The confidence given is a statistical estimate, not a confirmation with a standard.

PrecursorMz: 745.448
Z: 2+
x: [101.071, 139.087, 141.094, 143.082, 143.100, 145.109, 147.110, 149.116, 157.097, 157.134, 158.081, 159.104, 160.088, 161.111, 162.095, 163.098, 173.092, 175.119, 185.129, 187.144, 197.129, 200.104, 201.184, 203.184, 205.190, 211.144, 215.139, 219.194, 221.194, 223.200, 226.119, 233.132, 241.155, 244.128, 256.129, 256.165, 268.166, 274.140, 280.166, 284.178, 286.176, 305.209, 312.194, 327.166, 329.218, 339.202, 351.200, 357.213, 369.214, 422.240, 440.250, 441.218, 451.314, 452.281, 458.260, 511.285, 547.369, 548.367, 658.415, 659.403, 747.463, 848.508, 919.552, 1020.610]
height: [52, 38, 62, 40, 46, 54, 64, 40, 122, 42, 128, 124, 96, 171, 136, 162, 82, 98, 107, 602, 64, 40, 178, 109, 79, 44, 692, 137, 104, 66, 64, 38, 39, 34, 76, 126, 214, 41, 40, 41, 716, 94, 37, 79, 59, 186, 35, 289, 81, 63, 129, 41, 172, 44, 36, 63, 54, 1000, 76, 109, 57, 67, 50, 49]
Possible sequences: {"TLAALTATAQPK[iTRAQ8plex]": "99%"}
Molecular formula: C59[13C]7H116N17[15N]O20 | Calculated mass: 1488.8818 Da | Cleavages seen: 9 of 11 | Stretches of unproven order: T1-L2, A9-Q10
Assignments: 451.314 = y1 +K[iTRAQ8plex]; 548.367 = y2 +P; 747.463 = y4 +AQ; 848.508 = y5 +T; 919.552 = y6 +A; 1020.610 = y7 +T; 215.139 = b2 +TL; 286.176 = b3 +A; 357.213 = b4 +A; 658.415 = y3-H2O; 659.403 = y3-NH3; 197.129 = b2-H2O; 268.166 = b3-H2O; 339.202 = b4-H2O; 452.281 = b5-H2O; 187.144 = a2; 329.218 = a4; 143.082 = int. AA; 157.134 = int. LA-CO; 173.092 = int. TA; 185.129 = int. LA; 200.104 = int. AQ; 226.119 = int. QP; 244.128 = int. ATA; 256.129 = int. TAT-H2O; 256.165 = int. LAA; 274.140 = int. TAT; 101.071 = imm. Q

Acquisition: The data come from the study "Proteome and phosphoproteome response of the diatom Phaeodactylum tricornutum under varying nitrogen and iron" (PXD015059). The origin of the sample is Phaeodactylum tricornutum. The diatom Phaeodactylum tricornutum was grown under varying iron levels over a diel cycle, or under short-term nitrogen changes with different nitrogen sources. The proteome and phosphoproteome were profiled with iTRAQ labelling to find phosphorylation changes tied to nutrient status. Sample details: material: cells. Proteolysis: trypsin. The peptides were measured on LTQ Orbitrap Velos.